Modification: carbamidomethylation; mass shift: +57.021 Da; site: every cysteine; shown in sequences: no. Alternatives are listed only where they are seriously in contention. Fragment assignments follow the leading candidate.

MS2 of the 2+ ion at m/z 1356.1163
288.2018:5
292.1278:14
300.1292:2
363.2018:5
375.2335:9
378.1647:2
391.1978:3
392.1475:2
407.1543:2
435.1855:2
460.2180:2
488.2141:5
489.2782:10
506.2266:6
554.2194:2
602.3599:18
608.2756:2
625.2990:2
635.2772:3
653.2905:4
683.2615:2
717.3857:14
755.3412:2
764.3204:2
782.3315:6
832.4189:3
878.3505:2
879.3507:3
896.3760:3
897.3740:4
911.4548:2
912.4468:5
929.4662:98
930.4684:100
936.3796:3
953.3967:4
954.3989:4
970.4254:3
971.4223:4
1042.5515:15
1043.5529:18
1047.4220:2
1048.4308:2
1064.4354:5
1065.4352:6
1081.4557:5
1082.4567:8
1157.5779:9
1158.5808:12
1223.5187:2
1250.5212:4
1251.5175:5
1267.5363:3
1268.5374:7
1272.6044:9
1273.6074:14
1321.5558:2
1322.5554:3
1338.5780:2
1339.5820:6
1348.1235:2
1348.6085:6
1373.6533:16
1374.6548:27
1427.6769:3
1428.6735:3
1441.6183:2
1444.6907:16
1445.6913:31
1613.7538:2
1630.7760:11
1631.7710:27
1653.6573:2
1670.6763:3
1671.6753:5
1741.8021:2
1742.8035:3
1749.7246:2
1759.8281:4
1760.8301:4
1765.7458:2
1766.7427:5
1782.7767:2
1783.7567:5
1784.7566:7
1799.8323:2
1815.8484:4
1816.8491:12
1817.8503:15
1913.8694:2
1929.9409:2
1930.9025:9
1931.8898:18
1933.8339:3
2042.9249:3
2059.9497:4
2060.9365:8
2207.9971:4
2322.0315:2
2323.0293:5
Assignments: 288.2018 (y2) | 375.2335 (y3) | 489.2782 (y4) | 602.3599 (y5) | 717.3857 (y6) | 832.4189 (y7) | 929.4662 (y8) | 1042.5515 (y9) | 1157.5779 (y10) | 1272.6044 (y11) | 1373.6533 (y12) | 1444.6907 (y13) | 1630.7760 (y14) | 1815.8484 (y16) | 292.1278 (b3) | 391.1978 (b4) | 506.2266 (b5) | 653.2905 (b6) | 782.3315 (b7) | 896.3760 (b8) | 953.3967 (b9) | 1081.4557 (b10) | 1267.5363 (b11) | 1338.5780 (b12) | 1782.7767 (b16) | 911.4548 (y8-H2O) | 912.4468 (y8-NH3) | 1427.6769 (y13-NH3) | 1613.7538 (y14-NH3) | 1741.8021 (y15-NH3) | 488.2141 (b5-H2O) | 635.2772 (b6-H2O) | 764.3204 (b7-H2O) | 879.3507 (b8-NH3) | 936.3796 (b9-NH3) | 1064.4354 (b10-NH3) | 1250.5212 (b11-NH3) | 1321.5558 (b12-NH3) | 1765.7458 (b16-NH3) | 363.2018 (a4) | 625.2990 (a6) | 300.1292 (int NGQ) | 378.1647 (int YVD) | 392.1475 (int DFE) | 435.1855 (int GYVD) | 930.4684 (y8 isotope) | 954.3989 (b9 isotope) | 1043.5529 (y9 isotope) | 1065.4352 (b10-NH3 isotope) | 1158.5808 (y10 isotope) | 1251.5175 (b11-NH3 isotope) | 1322.5554 (b12-NH3 isotope) | 1428.6735 (y13-NH3 isotope) | 1742.8035 (y15-NH3 isotope) | 1766.7427 (b16-NH3 isotope)
Proposed peptide: AGYVDFENGQWATDDIPDDLNSIR
Chance of being right: 99%
Molecular formula: C118H171N31O43
Calculated mass: 2710.2147 Da
Share of listed intensity explained: 64%
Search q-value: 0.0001
Measured neutral mass: 2710.218 Da
Residues the ladder does not order: A1-Y3, I23-R24

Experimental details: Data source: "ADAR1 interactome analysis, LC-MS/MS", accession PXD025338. The sample was prepared from Homo sapiens. Sample details: strain: HEK-293T; material: cells. Proteolysis: trypsin. Instrument: Q Exactive; fragmentation: HCD.